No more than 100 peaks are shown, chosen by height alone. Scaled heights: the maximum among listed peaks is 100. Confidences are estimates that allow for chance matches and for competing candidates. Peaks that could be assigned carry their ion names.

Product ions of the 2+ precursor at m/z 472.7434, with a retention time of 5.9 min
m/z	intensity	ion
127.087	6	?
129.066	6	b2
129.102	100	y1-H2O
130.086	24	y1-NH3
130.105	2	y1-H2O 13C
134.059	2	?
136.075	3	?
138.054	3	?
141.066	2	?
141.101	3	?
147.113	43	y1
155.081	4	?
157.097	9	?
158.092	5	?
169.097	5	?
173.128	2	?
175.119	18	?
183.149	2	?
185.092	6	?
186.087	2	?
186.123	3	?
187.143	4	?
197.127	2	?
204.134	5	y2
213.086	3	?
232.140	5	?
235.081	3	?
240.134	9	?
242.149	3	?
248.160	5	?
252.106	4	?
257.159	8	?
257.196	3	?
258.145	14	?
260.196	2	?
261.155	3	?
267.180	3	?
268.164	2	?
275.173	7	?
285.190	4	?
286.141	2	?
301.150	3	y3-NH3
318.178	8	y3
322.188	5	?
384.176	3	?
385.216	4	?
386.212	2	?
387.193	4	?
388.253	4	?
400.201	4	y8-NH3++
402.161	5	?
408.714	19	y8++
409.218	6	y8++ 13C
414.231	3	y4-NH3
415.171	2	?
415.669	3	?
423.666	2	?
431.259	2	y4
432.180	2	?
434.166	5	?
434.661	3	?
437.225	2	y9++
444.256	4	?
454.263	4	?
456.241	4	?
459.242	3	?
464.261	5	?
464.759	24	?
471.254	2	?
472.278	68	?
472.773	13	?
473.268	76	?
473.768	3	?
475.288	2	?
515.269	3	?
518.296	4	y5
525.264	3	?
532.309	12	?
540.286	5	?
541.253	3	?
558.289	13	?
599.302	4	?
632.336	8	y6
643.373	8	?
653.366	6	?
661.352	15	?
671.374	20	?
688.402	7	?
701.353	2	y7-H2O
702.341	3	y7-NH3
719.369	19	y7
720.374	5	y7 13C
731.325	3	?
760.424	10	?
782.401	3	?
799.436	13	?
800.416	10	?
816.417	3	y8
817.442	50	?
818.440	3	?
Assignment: AGPSNSINGK, 0.99
Mods: none
Chemical formula: C38H65N13O15
Precursor mass error: -0.1 ppm
Intensity explained: 31%
Cleavages seen: 9 of 9
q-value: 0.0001
Precursor neutral mass: 943.472 Da
Order not shown by the fragments: none
Likely co-fragmented peptide: KGVEGSLQK (2+, m/z 473.27): b2 186.123, y2 275.173, b3 285.190, y3 388.253, b5 471.254, y4 475.288, y5 532.309, b6 558.289, y6 661.352, b7 671.374, y7 760.424, b8 799.436, y8 817.442

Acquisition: In terms of species, the sample is from Arabidopsis thaliana. Enzyme used for proteolysis: trypsin. Fragmentation: HCD; instrument: Orbitrap Exploris 480.